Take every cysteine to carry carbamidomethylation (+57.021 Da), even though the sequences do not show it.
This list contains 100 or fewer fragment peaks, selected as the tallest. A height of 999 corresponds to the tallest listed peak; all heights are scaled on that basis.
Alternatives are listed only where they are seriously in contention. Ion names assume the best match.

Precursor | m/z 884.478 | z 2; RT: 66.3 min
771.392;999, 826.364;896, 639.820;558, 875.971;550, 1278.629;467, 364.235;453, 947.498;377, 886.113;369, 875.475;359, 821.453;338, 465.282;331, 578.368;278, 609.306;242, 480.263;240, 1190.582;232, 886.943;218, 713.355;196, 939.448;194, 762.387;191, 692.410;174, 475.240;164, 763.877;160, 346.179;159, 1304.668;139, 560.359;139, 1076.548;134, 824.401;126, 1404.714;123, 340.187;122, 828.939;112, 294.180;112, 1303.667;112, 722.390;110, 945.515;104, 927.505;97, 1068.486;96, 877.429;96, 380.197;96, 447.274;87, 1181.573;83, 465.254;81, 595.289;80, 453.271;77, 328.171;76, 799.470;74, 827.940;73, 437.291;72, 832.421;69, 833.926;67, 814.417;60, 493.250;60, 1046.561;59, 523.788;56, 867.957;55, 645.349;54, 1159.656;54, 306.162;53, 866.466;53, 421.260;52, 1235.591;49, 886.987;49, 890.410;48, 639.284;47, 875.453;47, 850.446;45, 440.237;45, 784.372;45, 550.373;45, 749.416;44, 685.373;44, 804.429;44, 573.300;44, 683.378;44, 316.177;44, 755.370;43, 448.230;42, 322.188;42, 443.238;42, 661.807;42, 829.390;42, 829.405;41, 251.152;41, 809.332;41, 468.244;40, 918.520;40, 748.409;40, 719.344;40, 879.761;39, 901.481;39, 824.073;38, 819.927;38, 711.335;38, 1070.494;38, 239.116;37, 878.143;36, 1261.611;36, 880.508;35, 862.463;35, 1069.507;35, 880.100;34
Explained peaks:
* 294.180 = y_2
* 480.263 = y_3
* 609.306 = y_4
* 722.390 = y_5
* 850.446 = y_6
* 947.498 = y_7
* 1076.548 = y_8
* 1190.582 = y_9
* 1303.667 = y_10
* 1404.714 = y_11
* 771.392 = y_12(2+)
* 827.940 = y_13(2+)
* 364.235 = b_3
* 465.282 = b_4
* 578.368 = b_5
* 692.410 = b_6
* 821.453 = b_7
* 918.520 = b_8
* 1046.561 = b_9
* 523.788 = b_9(2+)
* 1159.656 = b_10
* 465.254 = y_7-H2O(2+)
* 762.387 = y_12-H2O(2+)
* 447.274 = b_4-H2O
* 560.359 = b_5-H2O
* 804.429 = b_7-NH3
* 901.481 = b_8-NH3
* 437.291 = a_4
* 550.373 = a_5
* 875.475 = precursor-H2O(2+)
* 875.971 = precursor-NH3(2+)
* 239.116 = int. HT
* 251.152 = int. LH
* 468.244 = int. EPQI
* 1304.668 = y_10+i
Best hit: LLHTLNEPQIEWFK (0.99)
Mods: none; Monoisotopic mass: 1766.9356 Da; Matched intensity: 50%; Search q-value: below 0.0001; Residues whose order the peaks leave open: F13-K14

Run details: Origin (species): Adineta vaga. Conditions of this sample: material: whole animal soluble protein extract. Digestion: trypsin. Which instrument? timsTOF Pro.